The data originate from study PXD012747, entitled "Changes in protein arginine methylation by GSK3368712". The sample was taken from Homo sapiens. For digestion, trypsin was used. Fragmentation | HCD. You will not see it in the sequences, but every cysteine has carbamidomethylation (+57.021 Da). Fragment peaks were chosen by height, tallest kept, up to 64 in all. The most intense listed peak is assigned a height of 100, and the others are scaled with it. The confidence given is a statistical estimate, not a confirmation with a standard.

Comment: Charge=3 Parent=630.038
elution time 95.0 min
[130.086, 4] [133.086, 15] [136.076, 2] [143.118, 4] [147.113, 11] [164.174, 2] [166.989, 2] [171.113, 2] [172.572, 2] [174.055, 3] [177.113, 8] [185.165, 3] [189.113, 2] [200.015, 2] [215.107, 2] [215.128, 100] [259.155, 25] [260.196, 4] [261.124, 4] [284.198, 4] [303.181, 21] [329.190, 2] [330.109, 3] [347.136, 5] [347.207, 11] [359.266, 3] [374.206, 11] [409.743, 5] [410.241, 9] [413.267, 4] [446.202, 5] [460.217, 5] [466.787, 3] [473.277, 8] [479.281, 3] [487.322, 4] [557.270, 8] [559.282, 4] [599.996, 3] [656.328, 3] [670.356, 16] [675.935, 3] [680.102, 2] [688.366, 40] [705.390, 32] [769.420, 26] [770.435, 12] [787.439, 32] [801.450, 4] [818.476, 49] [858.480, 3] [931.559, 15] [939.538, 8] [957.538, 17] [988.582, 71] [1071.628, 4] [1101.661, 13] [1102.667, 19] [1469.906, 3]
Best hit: EGKPYLVLGLLW(diox)QVIK
ID confidence: very likely
Elemental formula: C91H146N20O23 | Share of listed intensity explained: 60% | Protein match: Plastin-2 (LCP1, P13796) | Residues: 218-233 | Order not fixed by the main ion series: E1-L6
Annotation: 130.086 is y(1)-17; 136.076 is immonium Y; 143.118 is int(LG-28); 147.113 is y(1); 171.113 is int(LG); 260.196 is y(2); 261.124 is int(PY); 284.198 is int(LGL); 347.136 is int(W(diox)Q); 359.266 is y(3); 374.206 is int(PYL); 409.743 is y(6)^2; 446.202 is int(W(diox)QV); 460.217 is int(LW(diox)Q); 473.277 is int(PYLV); 479.281 is b(9)^2; 487.322 is y(4); 557.270 is b(5)-18; 670.356 is b(6)-18; 688.366 is b(6); 705.390 is y(5); 769.420 is b(7)-18; 787.439 is b(7); 801.450 is y(6)-17; 818.476 is y(6); 931.559 is y(7); 939.538 is b(9)-18; 957.538 is b(9); 988.582 is y(8); 1101.661 is y(9)